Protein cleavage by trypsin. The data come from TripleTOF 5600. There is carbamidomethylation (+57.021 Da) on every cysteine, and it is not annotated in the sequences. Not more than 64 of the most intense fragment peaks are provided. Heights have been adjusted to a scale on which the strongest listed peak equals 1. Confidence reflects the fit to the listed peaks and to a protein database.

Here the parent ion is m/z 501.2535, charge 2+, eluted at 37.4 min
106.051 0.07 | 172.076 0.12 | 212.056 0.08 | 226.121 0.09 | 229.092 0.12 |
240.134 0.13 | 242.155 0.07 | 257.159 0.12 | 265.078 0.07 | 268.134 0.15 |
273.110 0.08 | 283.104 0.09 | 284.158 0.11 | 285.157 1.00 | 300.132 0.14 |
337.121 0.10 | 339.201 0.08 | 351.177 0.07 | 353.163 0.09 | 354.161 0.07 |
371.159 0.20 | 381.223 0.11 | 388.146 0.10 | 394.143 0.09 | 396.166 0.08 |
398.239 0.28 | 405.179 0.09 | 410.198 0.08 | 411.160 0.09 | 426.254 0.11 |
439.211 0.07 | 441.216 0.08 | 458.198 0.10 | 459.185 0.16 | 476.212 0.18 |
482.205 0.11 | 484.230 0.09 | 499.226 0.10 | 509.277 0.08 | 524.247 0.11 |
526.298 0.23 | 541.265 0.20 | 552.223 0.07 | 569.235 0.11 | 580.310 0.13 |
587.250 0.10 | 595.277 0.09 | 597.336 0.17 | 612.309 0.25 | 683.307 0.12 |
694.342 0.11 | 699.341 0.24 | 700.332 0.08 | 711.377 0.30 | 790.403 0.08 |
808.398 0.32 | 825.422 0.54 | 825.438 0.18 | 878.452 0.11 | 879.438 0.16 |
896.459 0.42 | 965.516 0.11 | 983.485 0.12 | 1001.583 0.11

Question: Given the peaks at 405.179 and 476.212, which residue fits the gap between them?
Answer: Here the gap is 71.033, a match for alanine (A) with its residue mass of 71.037.

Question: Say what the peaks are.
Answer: y1 = 106.051, y4 = 405.179, y5 = 476.212, b3 = 285.157, b4 = 398.239, b5 = 526.298, b6 = 597.336, b7 = 711.377, b8 = 825.422, b9 = 896.459, y4-17 = 388.146, y5-18 = 458.198, y5-17 = 459.185, y6-17 = 587.250, y7-18 = 699.341, y7-17 = 700.332, b3-17 = 268.134, b5-17 = 509.277, b6-17 = 580.310, b7-17 = 694.342, b8-17 = 808.398, b9-18 = 878.452, b9-17 = 879.438, a3 = 257.159, internal NN = 229.092, internal ANN = 300.132

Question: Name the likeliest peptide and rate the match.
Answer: {"NGLLQANNAS": 0.99}